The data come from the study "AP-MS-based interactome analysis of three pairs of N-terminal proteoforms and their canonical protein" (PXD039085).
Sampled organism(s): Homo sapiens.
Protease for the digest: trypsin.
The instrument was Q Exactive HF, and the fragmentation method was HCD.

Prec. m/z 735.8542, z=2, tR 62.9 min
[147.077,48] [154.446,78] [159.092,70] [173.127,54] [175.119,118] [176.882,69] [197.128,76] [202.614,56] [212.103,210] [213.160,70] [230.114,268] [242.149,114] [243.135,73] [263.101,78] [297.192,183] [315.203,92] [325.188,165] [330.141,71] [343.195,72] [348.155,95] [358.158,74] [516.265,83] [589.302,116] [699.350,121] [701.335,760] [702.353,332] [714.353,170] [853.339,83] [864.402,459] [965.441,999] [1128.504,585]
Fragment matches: y1 +R 175.119 | y5 701.335 | y6 +Y 864.402 | y7 +T 965.441 | y8 +Y 1128.504 | b3 +AGT 230.114 | b4 +L 343.195 | b3-H2O 212.103 | b4-H2O 325.188 | b6-H2O 589.302 | a4 315.203 | imm. W 159.092
Candidate peptides:
- AGTLYTYPENWR (very high, 99%)
Mods: none | Theoretical neutral mass: 1469.6939 Da | Precursor error: -0.1 ppm | From protein: Elongation factor 1-gamma (EEF1G, P26641) | Taxon: Homo sapiens | Order taken from the database: A1-T3, P8-W11